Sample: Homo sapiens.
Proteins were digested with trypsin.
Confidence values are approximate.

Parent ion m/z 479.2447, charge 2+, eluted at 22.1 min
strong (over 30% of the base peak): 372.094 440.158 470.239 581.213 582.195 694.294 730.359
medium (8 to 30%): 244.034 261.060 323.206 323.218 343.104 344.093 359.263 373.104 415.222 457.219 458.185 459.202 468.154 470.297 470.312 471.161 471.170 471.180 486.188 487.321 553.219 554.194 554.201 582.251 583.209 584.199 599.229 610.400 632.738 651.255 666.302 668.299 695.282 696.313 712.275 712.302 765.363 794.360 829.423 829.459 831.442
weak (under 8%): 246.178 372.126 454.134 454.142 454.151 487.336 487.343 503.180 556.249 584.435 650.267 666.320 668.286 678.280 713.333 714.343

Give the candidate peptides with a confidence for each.
QVY[Phospho]QIVK - firm

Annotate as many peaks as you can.
- y2, 246.178
- int VY[Phospho], 343.104
- y3, 359.263
- int Y[Phospho]Q, 372.094
- y6++, 415.222
- b3-NH3, 454.134
- parent-H2O++, 470.239
- y4-NH3, 470.297
- b3, 471.161
- y4, 487.321
- b4-H2O, 581.213
- b4-NH3, 582.195
- b4, 599.229
- b5-H2O, 694.294
- b5-NH3, 695.282
- b5, 712.302
- y5-NH3, 713.333
- y5, 730.359
- b6-NH3, 794.360
- y6, 829.423